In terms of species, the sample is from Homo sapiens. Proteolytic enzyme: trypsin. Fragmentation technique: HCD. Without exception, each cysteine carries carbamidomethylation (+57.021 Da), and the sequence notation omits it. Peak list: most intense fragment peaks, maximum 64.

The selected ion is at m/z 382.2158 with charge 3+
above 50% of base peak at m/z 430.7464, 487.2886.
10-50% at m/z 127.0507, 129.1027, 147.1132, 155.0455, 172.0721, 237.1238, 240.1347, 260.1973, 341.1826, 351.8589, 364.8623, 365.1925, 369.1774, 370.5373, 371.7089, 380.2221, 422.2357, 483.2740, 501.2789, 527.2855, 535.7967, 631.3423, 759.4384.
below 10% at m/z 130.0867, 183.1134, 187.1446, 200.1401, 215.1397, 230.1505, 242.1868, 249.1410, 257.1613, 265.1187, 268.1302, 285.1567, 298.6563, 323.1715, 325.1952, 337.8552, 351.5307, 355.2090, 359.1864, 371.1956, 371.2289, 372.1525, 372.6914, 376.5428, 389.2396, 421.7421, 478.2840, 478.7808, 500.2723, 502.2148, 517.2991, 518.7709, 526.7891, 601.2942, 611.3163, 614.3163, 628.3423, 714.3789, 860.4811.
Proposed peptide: GNLTKNQEIK 0.99
PTMs: none
Molecular formula: C48H85N15O17
Theoretical neutral mass: 1143.6248 Da
Mass error: +0.7 ppm
Share of listed intensity explained: 69%
Source protein: Musculoskeletal embryonic nuclear protein 1 (MUSTN1, Q8IVN3)
Measured neutral mass: 1143.626 Da
Peaks accounted for: 430.7464 [y7^2] | 487.2886 [y8^2] | 172.0721 [b2] | 380.2221 [y6^2] | 260.1973 [y2] | 129.1027 [y1-H2O] | 631.3423 [y5] | 147.1132 [y1] | 155.0455 [b2-NH3] | 371.7089 [y6-NH3^2] | 535.7967 [y9-NH3^2] | 369.1774 [b4-NH3] | 759.4384 [y6] | 422.2357 [y7-NH3^2] | 130.0867 [y1-NH3] | 389.2396 [y3] | 500.2723 [y4-NH3] | 371.2289 [y3-H2O] | 478.2840 [y8-H2O^2] | 517.2991 [y4] | 614.3163 [y5-NH3] | 421.7421 [y7-H2O^2] | 230.1505 [internal-TK] | 285.1567 [b3] | 628.3423 [b6] | 611.3163 [b6-NH3] | 860.4811 [y7] | 376.5428 [precursor-NH3^3] | 215.1397 [internal-LT] | 187.1446 [internal-LT-CO] | 242.1868 [y2-H2O] | 371.1956 [internal-QEI] | 325.1952 [y8^3] | 268.1302 [b3-NH3] | 257.1613 [a3] | 372.1525 [internal-NQE] | 249.1410 [b5-NH3^2]